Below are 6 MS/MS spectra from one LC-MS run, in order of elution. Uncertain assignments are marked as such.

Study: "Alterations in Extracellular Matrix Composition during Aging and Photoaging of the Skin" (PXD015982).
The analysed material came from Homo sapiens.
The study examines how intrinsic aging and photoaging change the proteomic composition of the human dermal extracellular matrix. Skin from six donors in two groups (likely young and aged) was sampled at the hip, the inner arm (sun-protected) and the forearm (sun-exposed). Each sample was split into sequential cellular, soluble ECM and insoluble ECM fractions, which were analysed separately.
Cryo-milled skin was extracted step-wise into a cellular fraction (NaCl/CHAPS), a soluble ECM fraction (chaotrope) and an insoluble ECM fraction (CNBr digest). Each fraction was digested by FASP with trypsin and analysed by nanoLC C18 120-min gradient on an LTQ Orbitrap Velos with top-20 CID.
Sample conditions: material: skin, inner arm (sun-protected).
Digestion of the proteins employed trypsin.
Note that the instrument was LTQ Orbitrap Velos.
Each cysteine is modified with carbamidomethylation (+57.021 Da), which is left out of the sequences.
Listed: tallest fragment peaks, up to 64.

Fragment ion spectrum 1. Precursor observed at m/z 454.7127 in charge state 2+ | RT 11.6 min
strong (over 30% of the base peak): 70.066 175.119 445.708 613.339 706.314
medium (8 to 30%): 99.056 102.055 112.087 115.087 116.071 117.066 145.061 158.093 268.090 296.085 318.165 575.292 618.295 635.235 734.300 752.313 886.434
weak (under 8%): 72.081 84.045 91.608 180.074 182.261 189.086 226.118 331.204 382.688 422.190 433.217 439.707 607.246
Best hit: GSEGPQGVR, carrying a sodium ion in place of a proton (+21.982 Da) at an undetermined site
Estimated probability: 90%
Lower-ranked matches: none
Fragment matches: 70.066 = Imm-P, 72.081 = Imm-V, 84.045 = Imm-Q-NH3, 112.087 = Imm-R-NH3, 117.066 = a(2), 145.061 = b(2), 158.093 = y(1)-NH3, 175.119 = y(1), 226.118 = int. PQ, 268.090 = a(3), 296.085 = b(3), 331.204 = y(3), 382.688 = y(7)²⁺, 445.708 = precursor-H2O²⁺, 607.246 = a(7), 613.339 = y(6), 635.235 = b(7), 706.314 = a(8), 734.300 = b(8)

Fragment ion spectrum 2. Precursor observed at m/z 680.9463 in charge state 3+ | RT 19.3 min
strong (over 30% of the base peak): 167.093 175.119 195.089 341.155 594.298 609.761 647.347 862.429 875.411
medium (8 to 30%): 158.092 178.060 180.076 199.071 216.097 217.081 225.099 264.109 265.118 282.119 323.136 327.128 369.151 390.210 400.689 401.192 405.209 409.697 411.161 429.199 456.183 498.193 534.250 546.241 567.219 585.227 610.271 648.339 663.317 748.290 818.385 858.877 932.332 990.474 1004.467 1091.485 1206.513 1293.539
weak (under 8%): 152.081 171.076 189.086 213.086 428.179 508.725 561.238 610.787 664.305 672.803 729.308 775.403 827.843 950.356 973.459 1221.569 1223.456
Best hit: SSGHSEYSDSEGHSGFSQR
Estimated probability: 99%
Lower-ranked matches: none
Mods: none; Formula: C82H117N27O35; Calculated monoisotopic mass: 2039.8205 Da
Fragment matches: 158.092 = y(1)-NH3, 167.093 = int. GH-CO, 175.119 = y(1), 189.086 = int. SE-CO, 195.089 = int. GH, 199.071 = int. SE-H2O, 216.097 = int. SQ, 217.081 = int. SE, 225.099 = int. HS, 264.109 = int. SGH-H2O, 282.119 = int. SGH, 341.155 = a(4), 369.151 = b(4), 390.210 = y(3), 400.689 = y(7)-H2O²⁺, 409.697 = y(7)²⁺, 411.161 = int. GHSE, 429.199 = y(8)-H2O²⁺, 456.183 = b(5), 546.241 = y(10)²⁺, 567.219 = b(6)-H2O, 585.227 = b(6), 594.298 = y(5), 663.317 = y(6)-H2O, 664.305 = y(6)-NH3, 748.290 = b(7), 818.385 = y(7), 827.843 = y(15)-H2O²⁺, 875.411 = y(8), 932.332 = b(9)-H2O, 950.356 = b(9), 1091.485 = y(10), 1206.513 = y(11), 1223.456 = b(12), 1293.539 = y(12)

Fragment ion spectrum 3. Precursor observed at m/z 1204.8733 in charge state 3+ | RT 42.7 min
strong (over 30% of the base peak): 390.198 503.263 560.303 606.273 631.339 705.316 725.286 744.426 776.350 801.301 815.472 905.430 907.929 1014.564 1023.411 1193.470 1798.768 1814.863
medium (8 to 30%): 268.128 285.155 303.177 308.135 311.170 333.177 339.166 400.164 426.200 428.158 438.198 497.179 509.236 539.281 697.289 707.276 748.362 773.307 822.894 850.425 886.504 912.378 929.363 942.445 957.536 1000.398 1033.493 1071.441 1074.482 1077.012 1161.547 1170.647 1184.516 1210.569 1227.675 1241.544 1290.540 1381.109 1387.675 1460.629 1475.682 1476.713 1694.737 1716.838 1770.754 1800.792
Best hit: GSEGSP[+15.9949]GHP[+15.9949]GQP[+15.9949]GPP[+15.9949]GPP[+15.9949]GAP[+15.9949]GPCCGGVGAAAIAGIGGEK
Estimated probability: 35%
Lower-ranked matches: none
Fragment matches: 268.128 = int. P[+15.9949]GP, 285.155 = int. GVGA, 308.135 = int. P[+15.9949]GH, 333.177 = y(3), 339.166 = int. PP[+15.9949]GA, 390.198 = y(4), 428.158 = int. P[+15.9949]GPC, 438.198 = int. P[+15.9949]GPP[+15.9949]G, 509.236 = int. P[+15.9949]GPP[+15.9949]GA, 560.303 = y(6), 631.339 = y(7), 697.289 = a(8), 707.276 = b(8)-H2O, 725.286 = b(8), 744.426 = y(8), 815.472 = y(9), 822.894 = y(18)²⁺, 886.504 = y(10), 907.929 = y(20)²⁺, 957.536 = y(11), 1014.564 = y(12), 1023.411 = b(11), 1077.012 = y(24)²⁺, 1170.647 = y(14), 1193.470 = b(13), 1210.569 = y(27)²⁺, 1227.675 = y(15), 1290.540 = b(14), 1798.768 = b(20), 1814.863 = y(20)

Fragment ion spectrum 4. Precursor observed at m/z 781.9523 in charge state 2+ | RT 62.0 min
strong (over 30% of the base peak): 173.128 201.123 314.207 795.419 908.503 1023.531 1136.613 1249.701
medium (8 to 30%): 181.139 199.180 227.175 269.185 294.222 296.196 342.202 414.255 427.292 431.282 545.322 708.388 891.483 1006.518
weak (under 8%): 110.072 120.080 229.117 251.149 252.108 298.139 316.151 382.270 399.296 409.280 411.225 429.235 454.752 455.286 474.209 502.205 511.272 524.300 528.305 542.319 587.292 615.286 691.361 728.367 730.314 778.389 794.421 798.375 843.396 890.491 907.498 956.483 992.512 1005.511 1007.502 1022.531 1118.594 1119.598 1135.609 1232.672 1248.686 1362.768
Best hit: SLILLDLSYNHLR[+6.0201]
Estimated probability: 99%
Lower-ranked matches: none
Mods: a heavy SILAC label on R13; Formula: C65[13C]6H117N19O20; Calculated monoisotopic mass: 1561.8924 Da
Fragment matches: 110.072 = Imm-H, 173.128 = a(2), 181.139 = y(1), 199.180 = int. LI-CO, 201.123 = b(2), 227.175 = int. LI, 229.117 = int. LD, 251.149 = int. HL, 252.108 = int. NH, 294.222 = y(2), 296.196 = b(3)-H2O, 298.139 = int. DLS-H2O, 314.207 = b(3), 316.151 = int. DLS, 342.202 = int. LLD, 399.296 = a(4), 409.280 = b(4)-H2O, 414.255 = y(3)-NH3, 427.292 = b(4), 429.235 = int. LDLS, 431.282 = y(3), 454.752 = y(7)²⁺, 455.286 = int. ILLD, 502.205 = int. SYNH, 545.322 = y(4), 691.361 = y(5)-NH3, 708.388 = y(5), 778.389 = y(6)-NH3, 795.419 = y(6), 890.491 = y(7)-H2O, 891.483 = y(7)-NH3, 908.503 = y(7), 1005.511 = y(8)-H2O, 1023.531 = y(8), 1118.594 = y(9)-H2O, 1136.613 = y(9), 1232.672 = y(10)-NH3, 1249.701 = y(10)

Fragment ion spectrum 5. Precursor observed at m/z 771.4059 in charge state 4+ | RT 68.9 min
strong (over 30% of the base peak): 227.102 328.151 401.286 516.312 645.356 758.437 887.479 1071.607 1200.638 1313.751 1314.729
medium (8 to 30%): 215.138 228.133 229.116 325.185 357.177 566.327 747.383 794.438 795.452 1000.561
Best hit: DLPETLNELHLDHNKIQ[+0.9840]AIELEDLLR
Estimated probability: 55%
Lower-ranked matches: DLPETLNELHLDHN[+0.9840]KIQAIELEDLLR (15%); DLPETLN[+0.9840]ELHLDHNKIQAIELEDLLR (15%)
Fragment matches (best match): 215.138 = int. TL, 227.102 = int. PE, 228.133 = int. LN, 229.116 = b(2), 328.151 = int. PET, 357.177 = int. LNE, 401.286 = y(3), 516.312 = y(4), 645.356 = y(5), 758.437 = y(6), 887.479 = y(7), 1000.561 = y(8), 1071.607 = y(9), 1200.638 = y(10)

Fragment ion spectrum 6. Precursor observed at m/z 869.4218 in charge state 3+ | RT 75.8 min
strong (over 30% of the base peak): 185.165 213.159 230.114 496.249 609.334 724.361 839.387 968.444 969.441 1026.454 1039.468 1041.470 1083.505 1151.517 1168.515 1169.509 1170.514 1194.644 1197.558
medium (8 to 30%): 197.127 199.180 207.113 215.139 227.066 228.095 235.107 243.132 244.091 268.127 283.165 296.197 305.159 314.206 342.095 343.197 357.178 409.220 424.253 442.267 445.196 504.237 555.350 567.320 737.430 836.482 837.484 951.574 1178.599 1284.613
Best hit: VLTQIGTSIQDFIEAEDDLSSFR with a sodium ion in place of a proton (+21.982 Da) (unlocalised)
Estimated probability: 90%
Lower-ranked matches: none
Fragment matches: 185.165 = a(2), 197.127 = int. LT-H2O, 207.113 = int. SF-CO, 213.159 = b(2), 215.139 = int. LT, 230.114 = int. TQ, 235.107 = int. SF, 243.132 = int. IE, 296.197 = b(3)-H2O, 305.159 = y(2)-NH3, 314.206 = b(3), 343.197 = int. LTQ, 409.220 = y(3), 424.253 = b(4)-H2O, 442.267 = b(4), 496.249 = y(4), 555.350 = b(5), 609.334 = y(5), 724.361 = y(6), 839.387 = y(7), 1026.454 = y(18)²⁺, 1039.468 = y(9), 1168.515 = y(10), 1169.509 = y(10)+i, 1170.514 = y(10)+2i, 1178.599 = b(11), 1197.558 = y(21)²⁺